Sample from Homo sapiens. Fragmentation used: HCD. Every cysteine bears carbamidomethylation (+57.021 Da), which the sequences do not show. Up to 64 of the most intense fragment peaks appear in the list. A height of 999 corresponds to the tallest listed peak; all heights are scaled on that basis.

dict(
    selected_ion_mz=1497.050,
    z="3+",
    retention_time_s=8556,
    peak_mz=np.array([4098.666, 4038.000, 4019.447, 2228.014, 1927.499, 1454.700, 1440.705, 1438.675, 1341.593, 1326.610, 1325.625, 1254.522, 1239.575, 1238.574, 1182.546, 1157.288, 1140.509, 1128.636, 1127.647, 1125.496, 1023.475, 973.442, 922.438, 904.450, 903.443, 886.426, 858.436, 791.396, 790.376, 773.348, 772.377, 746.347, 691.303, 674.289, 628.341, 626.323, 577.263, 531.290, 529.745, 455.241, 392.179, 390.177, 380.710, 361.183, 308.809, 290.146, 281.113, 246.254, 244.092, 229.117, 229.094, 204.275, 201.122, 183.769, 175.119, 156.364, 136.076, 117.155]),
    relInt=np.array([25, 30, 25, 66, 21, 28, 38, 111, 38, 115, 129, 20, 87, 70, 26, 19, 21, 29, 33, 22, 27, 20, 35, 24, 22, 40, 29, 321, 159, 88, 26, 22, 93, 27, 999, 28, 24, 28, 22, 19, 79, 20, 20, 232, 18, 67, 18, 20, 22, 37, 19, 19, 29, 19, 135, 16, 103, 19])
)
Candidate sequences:
1. [Carbamyl]-IHETTYNSIMKCDIDIRKDLYANNVLSGGTTMYPGIADR | very likely, 90%
Molecular formula: C192H306N54O64S3
Calculated mass: 4488.1512 Da
Matched intensity: 65%
Backbone bonds with an ion: 11 of 38
Precursor neutral mass: 4488.128 Da
Peak identities: 136.076 immonium Y | 175.119 y1 | 201.122 internal-SI | 229.094 internal-NN | 229.117 internal-DI | 290.146 y2 | 361.183 y3 | 392.179 internal-DLY | 531.290 y5 | 628.341 y6 | 791.396 y7 | 904.450 y8-H2O | 922.438 y8 | 1023.475 y9 | 1238.574 y12 | 1239.575 y12+i | 1325.625 y13 | 1438.675 y14